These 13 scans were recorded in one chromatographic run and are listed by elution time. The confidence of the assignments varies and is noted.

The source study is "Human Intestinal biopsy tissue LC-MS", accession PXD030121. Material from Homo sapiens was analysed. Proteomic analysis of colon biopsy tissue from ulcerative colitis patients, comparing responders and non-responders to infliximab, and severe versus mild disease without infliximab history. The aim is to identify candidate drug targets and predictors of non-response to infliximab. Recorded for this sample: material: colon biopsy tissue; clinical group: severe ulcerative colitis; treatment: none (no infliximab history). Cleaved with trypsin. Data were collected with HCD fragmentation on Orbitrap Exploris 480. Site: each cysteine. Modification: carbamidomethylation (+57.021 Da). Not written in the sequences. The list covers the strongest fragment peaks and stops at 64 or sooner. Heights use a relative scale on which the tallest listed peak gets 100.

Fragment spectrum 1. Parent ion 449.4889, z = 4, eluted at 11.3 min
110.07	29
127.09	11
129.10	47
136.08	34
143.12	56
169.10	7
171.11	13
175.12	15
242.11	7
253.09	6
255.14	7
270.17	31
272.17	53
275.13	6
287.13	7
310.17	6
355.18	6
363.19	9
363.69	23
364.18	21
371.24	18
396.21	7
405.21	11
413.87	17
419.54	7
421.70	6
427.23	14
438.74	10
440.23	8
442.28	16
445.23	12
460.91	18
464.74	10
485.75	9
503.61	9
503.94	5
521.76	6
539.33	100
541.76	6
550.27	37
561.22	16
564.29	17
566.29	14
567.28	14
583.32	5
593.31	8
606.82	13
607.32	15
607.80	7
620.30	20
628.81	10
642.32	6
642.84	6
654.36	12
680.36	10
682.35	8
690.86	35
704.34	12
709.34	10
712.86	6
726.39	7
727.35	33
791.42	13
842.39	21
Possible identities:
  DK[Carbamyl]KPALGNHHDPAVPR (prob. 0.80)
  DKK[Carbamyl]PALGNHHDPAVPR (prob. 0.05)
  [Carbamyl]-DKKPALGNHHDPAVPR (prob. 0.05)
The doubt is over which residue is modified.
Protein match: Amyloid beta A4 precursor protein-binding family B member 1-interacting protein (APBB1IP, Q7Z5R6); Position in protein: 492-507; Organism: Homo sapiens; Precursor neutral mass: 1793.926 Da
Identified fragments, taking the likeliest candidate:
  110.07 imm H
  143.12 internal-LG-CO
  169.10 internal-PA
  171.11 internal-LG
  175.12 y(1)
  253.09 internal-HD
  255.14 y(2)-NH3
  270.17 y(5)++
  272.17 y(2)
  275.13 internal-HH
  287.13 b(2)
  371.24 y(3)
  396.21 y(7)++
  419.54 b(11)+++
  442.28 y(4)
  445.23 precursor-NH3++++
  460.91 y(13)+++
  464.74 y(8)++
  503.61 y(14)+++
  521.76 y(9)++
  539.33 y(5)
  541.76 y(10)-NH3++
  550.27 y(10)++
  566.29 b(5)-NH3
  583.32 b(5)
  606.82 y(11)++
  607.32 y(11)++ isotope
  620.30 b(11)-NH3++
  628.81 b(11)++
  654.36 y(6)
  682.35 y(13)-NH3++
  690.86 y(13)++
  704.34 b(13)-NH3++
  712.86 b(13)++
  791.42 y(7)

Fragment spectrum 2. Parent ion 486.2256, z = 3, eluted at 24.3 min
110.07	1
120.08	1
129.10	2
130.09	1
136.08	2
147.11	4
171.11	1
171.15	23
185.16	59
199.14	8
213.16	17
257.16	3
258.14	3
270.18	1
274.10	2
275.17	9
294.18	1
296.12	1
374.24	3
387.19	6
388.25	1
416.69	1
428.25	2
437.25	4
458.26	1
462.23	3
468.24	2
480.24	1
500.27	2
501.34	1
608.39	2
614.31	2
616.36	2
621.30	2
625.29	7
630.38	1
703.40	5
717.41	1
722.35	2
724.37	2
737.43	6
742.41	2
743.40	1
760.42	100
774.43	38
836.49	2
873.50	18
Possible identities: no confident match
Precursor neutral mass: 1455.655 Da

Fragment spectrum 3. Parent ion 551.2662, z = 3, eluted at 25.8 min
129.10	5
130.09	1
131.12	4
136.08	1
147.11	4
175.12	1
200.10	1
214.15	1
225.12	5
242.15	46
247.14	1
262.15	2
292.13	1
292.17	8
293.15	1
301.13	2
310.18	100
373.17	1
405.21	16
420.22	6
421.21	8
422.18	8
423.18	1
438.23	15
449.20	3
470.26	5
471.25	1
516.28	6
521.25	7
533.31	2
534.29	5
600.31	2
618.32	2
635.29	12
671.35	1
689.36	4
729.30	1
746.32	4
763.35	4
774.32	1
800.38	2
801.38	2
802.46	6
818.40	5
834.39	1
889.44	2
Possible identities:
  [Carbamyl]-TPKTFAEAQNVCSR (prob. 0.70)
  TPK[Carbamyl]TFAEAQNVCSR (prob. 0.15)
The doubt is over which residue is modified.
Protein match: Proteoglycan 3 (PRG3, Q9Y2Y8); Position in protein: 117-130; Organism: Homo sapiens; Precursor neutral mass: 1650.777 Da
Identified fragments, taking the likeliest candidate:
  175.12 y(1)
  262.15 y(2)
  373.17 y(6)-H2O++
  422.18 y(3)
  471.25 b(4)
  521.25 y(4)
  600.31 b(5)-H2O
  618.32 b(5)
  635.29 y(5)
  671.35 b(6)-H2O
  689.36 b(6)
  746.32 y(6)-NH3
  763.35 y(6)
  818.40 b(7)
  834.39 y(7)
  889.44 b(8)

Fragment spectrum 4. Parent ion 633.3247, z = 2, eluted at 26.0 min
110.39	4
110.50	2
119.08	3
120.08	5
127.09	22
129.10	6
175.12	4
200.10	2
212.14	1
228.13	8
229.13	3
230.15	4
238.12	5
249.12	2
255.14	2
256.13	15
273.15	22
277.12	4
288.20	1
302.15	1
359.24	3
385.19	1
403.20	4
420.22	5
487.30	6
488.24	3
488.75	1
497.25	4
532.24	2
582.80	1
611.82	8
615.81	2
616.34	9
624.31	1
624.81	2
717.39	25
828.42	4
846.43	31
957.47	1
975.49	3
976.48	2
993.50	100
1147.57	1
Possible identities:
  TK[Carbamyl]FETEQALR (prob. 0.90)
Elemental formula: C54H88N16O19; Monoisotopic mass: 1264.6412 Da; Mass error: -5.0 ppm; Precursor neutral mass: 1264.635 Da
Identified fragments:
  120.08 imm F
  175.12 y(1)
  200.10 internal-QA
  249.12 internal-FE-CO
  255.14 b(2)-H2O
  256.13 b(2)-NH3
  273.15 b(2)
  277.12 internal-FE
  288.20 y(2)
  359.24 y(3)
  403.20 b(3)-NH3
  420.22 b(3)
  487.30 y(4)
  497.25 y(8)++
  532.24 b(4)-NH3
  582.80 y(9)++
  616.34 y(5)
  624.31 precursor-H2O++
  624.81 precursor-NH3++
  717.39 y(6)
  828.42 y(7)-H2O
  846.43 y(7)
  975.49 y(8)-H2O
  993.50 y(8)
  1147.57 y(9)-NH3

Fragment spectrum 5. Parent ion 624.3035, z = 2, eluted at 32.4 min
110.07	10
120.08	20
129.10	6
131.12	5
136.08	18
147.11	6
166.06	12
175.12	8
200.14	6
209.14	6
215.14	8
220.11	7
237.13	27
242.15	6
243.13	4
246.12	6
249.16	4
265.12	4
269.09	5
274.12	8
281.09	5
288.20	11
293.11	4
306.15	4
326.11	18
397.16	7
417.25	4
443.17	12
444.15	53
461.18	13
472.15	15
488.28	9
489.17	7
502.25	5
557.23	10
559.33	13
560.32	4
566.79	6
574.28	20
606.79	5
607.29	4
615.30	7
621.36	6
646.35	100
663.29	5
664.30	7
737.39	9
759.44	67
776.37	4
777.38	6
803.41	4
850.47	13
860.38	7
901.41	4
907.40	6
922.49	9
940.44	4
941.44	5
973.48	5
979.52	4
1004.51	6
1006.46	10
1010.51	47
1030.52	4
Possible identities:
  D[Dehydrated]GNGYISAAELR (prob. 0.85)
Elemental formula: C53H82N16O19; Monoisotopic mass: 1246.5942 Da; Mass error: -1.4 ppm; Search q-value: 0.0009; Protein match: Calmodulin-1 (CALM1, P0DP23); Position in protein: 96-107; Organism: Homo sapiens; Precursor neutral mass: 1246.592 Da
Identified fragments:
  136.08 imm Y
  175.12 y(1)
  215.14 internal-EL-CO
  243.13 internal-EL
  269.09 b(3)
  288.20 y(2)
  326.11 b(4)
  417.25 y(3)
  461.18 a(5)
  472.15 b(5)-NH3
  488.28 y(4)
  489.17 b(5)
  566.79 y(11)-H2O++
  615.30 precursor-H2O++
  646.35 y(6)
  759.44 y(7)
  922.49 y(8)
  979.52 y(9)

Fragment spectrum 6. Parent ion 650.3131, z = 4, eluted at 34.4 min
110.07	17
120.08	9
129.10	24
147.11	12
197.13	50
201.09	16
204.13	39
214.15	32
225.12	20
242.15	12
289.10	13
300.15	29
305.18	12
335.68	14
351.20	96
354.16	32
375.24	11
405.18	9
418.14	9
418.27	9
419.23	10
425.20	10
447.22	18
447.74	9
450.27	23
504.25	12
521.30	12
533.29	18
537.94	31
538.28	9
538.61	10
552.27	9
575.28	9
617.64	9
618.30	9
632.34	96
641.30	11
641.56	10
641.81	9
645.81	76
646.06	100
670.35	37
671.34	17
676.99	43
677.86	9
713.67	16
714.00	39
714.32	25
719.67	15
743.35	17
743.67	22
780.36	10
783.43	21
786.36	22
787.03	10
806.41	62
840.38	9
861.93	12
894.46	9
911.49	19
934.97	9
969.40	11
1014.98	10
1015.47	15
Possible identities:
  QLEAQCQEPCKDTVQIHDITGK (prob. 0.99)
Elemental formula: C107H176N32O39S2; Monoisotopic mass: 2597.2214 Da; Mass error: +0.7 ppm; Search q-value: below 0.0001; Protein match: Fibrinogen gamma chain (FGG, P02679); Position in protein: 156-177; Organism: Homo sapiens; Precursor neutral mass: 2597.223 Da
Identified fragments:
  110.07 imm H
  129.10 y(1)-H2O
  147.11 y(1)
  201.09 internal-EA
  204.13 y(2)
  214.15 a(2)
  225.12 b(2)-NH3
  242.15 b(2)
  289.10 internal-QC
  305.18 y(3)
  335.68 y(6)++
  354.16 b(3)-NH3
  418.14 internal-CQE
  418.27 y(4)
  425.20 b(4)-NH3
  447.74 y(8)-NH3++
  533.29 y(5)
  537.94 y(14)+++
  552.27 b(5)-H2O
  618.30 y(21)++++
  645.81 precursor-H2O++++
  646.06 precursor-NH3++++
  670.35 y(6)
  676.99 y(17)+++
  677.86 y(12)++
  719.67 y(18)+++
  743.35 y(19)+++
  783.43 y(7)
  786.36 y(20)+++
  806.41 y(14)++
  840.38 b(7)-H2O
  861.93 y(15)-H2O++
  894.46 y(8)-NH3
  911.49 y(8)
  934.97 y(16)++
  969.40 b(8)-H2O
  1014.98 y(17)++
  1015.47 y(17)++ isotope

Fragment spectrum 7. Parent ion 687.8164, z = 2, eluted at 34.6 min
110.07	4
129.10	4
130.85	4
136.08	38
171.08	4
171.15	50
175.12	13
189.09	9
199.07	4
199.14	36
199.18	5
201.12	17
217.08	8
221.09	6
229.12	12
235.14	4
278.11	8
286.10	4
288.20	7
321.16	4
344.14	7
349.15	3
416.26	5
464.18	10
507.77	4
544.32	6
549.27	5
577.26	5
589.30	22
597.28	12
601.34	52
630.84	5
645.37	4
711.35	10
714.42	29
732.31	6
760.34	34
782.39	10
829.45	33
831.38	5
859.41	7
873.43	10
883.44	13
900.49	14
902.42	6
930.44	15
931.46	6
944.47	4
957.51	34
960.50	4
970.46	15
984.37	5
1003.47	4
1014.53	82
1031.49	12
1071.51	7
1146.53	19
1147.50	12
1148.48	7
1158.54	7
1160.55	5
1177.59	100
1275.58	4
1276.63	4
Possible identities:
  DTSTSTAYMELR (prob. 0.95)
Elemental formula: C56H91N15O23S; Monoisotopic mass: 1373.6133 Da; Mass error: +3.6 ppm; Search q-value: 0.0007; Protein match: Immunoglobulin heavy variable 1-18 (IGHV1-18, A0A0C4DH31); Position in protein: 92-103; Organism: Homo sapiens; Precursor neutral mass: 1373.618 Da
Identified fragments:
  136.08 imm Y
  175.12 y(1)
  189.09 a(2)
  199.07 b(2)-H2O
  217.08 b(2)
  286.10 b(3)-H2O
  288.20 y(2)
  711.35 y(5)
  782.39 y(6)
  883.44 y(7)
  970.46 y(8)
  1071.51 y(9)
  1158.54 y(10)

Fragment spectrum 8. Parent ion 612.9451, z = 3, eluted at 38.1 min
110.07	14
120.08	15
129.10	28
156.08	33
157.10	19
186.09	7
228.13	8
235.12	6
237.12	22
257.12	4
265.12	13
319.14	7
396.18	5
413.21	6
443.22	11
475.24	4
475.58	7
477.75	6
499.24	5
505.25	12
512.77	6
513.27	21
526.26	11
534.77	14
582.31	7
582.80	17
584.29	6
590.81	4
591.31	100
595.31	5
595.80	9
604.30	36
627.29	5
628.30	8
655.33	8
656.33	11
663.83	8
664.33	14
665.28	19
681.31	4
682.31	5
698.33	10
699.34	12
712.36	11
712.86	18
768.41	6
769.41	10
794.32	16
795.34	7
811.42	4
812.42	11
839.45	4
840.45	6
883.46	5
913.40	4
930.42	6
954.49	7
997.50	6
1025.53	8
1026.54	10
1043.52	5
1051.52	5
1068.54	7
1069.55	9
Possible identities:
  SLCHGK[Carbamyl]GFLECGICR (prob. 0.35)
Precursor neutral mass: 1835.813 Da
Identified fragments:
  110.07 imm H
  120.08 imm F
  505.25 y(4)
  665.28 y(5)
  794.32 y(6)
  913.40 b(8)-NH3
  930.42 b(8)

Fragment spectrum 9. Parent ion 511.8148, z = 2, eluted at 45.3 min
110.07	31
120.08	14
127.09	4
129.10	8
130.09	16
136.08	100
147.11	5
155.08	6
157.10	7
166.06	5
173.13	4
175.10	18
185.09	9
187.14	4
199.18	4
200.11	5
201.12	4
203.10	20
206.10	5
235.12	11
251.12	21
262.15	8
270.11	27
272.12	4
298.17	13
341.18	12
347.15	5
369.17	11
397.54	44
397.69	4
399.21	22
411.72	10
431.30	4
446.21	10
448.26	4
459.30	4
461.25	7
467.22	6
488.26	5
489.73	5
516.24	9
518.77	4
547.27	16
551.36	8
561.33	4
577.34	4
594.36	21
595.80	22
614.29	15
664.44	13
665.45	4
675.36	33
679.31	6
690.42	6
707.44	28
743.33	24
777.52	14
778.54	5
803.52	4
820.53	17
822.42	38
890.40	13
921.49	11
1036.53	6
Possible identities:
  TTILYK[Carbamyl]LK (prob. 0.90)
Elemental formula: C48H83N11O13; Monoisotopic mass: 1021.6172 Da; Mass error: -2.1 ppm; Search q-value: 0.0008; Precursor neutral mass: 1021.615 Da
Identified fragments:
  129.10 y(1)-H2O
  130.09 y(1)-NH3
  136.08 imm Y
  147.11 y(1)
  175.10 a(2)
  185.09 b(2)-H2O
  203.10 b(2)
  298.17 b(3)-H2O
  431.30 y(3)
  561.33 internal-ILYK[Carbamyl]
  594.36 y(4)
  690.42 y(5)-NH3
  707.44 y(5)
  820.53 y(6)

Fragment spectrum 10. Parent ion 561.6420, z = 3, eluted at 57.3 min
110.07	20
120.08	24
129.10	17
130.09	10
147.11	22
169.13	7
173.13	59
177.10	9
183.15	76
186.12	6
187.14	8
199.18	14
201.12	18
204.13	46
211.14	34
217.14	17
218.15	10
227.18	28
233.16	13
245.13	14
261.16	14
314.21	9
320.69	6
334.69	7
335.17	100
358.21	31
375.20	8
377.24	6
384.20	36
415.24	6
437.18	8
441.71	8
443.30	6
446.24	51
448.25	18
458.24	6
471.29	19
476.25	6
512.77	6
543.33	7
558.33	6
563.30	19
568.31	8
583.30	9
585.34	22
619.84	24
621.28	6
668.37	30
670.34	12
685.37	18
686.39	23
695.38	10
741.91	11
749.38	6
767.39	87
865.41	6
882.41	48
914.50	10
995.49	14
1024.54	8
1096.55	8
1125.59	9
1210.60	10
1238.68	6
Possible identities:
  SIIMLTTDLHSPQVK (prob. 0.99)
Elemental formula: C74H127N19O23S; Monoisotopic mass: 1681.9073 Da; Mass error: -1.9 ppm; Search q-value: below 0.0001; Precursor neutral mass: 1681.904 Da
Identified fragments:
  110.07 imm H
  129.10 y(1)-H2O
  130.09 y(1)-NH3
  147.11 y(1)
  173.13 a(2)
  201.12 b(2)
  314.21 b(3)
  358.21 internal-IIM
  471.29 y(4)
  512.77 y(9)++
  558.33 b(5)
  563.30 b(10)++
  619.84 y(11)++
  685.37 y(12)++
  695.38 y(6)
  741.91 y(13)++
  1024.54 y(9)
  1125.59 b(10)
  1238.68 y(11)

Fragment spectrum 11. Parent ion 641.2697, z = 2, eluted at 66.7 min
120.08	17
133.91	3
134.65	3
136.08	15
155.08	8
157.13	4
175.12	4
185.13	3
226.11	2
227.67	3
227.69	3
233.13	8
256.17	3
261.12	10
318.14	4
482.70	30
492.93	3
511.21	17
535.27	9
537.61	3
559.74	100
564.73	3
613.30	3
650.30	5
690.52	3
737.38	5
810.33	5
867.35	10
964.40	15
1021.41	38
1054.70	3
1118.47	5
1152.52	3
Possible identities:
  YPGPGCDSLCR (prob. 0.99)
Elemental formula: C52H80N16O18S2; Monoisotopic mass: 1280.5278 Da; Mass error: -2.3 ppm; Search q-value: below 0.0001; Protein match: IgGFc-binding protein (FCGBP, Q9Y6R7); Organism: Homo sapiens; Precursor neutral mass: 1280.525 Da
Identified fragments:
  136.08 imm Y
  155.08 internal-PG
  175.12 y(1)
  233.13 a(2)
  261.12 b(2)
  318.14 b(3)
  482.70 y(8)++
  511.21 y(9)++
  535.27 y(4)
  559.74 y(10)++
  650.30 y(5)
  810.33 y(6)
  867.35 y(7)
  964.40 y(8)
  1021.41 y(9)
  1118.47 y(10)

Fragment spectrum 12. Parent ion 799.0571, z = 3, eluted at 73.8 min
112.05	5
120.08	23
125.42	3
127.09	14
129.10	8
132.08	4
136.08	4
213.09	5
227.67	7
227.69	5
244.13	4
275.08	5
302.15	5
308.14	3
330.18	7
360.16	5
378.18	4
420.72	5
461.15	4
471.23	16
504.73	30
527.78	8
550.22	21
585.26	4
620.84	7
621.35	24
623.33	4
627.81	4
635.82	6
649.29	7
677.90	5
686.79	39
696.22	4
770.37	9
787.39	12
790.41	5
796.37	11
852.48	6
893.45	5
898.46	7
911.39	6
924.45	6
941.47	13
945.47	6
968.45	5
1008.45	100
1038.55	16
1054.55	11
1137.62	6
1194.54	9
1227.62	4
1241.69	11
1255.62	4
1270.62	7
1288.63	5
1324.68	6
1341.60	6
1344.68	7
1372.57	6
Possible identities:
  KDPQETAK[Carbamyl]LFSVPDFVGDACK (prob. 0.90)
Elemental formula: C105H163N27O35S; Monoisotopic mass: 2394.1526 Da; Mass error: -1.3 ppm; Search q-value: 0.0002; Protein match: Major vault protein (MVP, Q14764); Position in protein: 553-573; Organism: Homo sapiens; Precursor neutral mass: 2394.149 Da
Identified fragments:
  120.08 imm F
  129.10 y(1)-H2O
  213.09 internal-DP
  244.13 b(2)
  378.18 y(3)
  471.23 b(8)++
  504.73 y(9)++
  527.78 b(9)++
  550.22 y(5)
  635.82 b(11)-H2O++
  649.29 y(6)
  770.37 b(7)
  796.37 y(7)
  911.39 y(8)
  924.45 b(8)-NH3
  941.47 b(8)
  1008.45 y(9)
  1054.55 b(9)
  1194.54 y(11)
  1270.62 b(11)-H2O
  1288.63 b(11)
  1341.60 y(12)

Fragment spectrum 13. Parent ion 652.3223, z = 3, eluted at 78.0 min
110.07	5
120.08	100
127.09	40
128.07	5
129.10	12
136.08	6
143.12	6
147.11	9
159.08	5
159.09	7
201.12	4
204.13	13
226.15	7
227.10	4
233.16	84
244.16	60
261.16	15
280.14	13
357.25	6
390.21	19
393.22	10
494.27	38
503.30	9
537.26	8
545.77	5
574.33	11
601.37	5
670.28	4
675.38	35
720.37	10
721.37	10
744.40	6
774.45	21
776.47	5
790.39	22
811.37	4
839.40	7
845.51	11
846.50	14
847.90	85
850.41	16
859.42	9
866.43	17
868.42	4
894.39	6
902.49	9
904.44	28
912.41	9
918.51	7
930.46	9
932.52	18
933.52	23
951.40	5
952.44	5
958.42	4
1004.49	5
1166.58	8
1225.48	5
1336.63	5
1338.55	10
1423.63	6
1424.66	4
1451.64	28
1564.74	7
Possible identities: unassigned
Precursor neutral mass: 1953.945 Da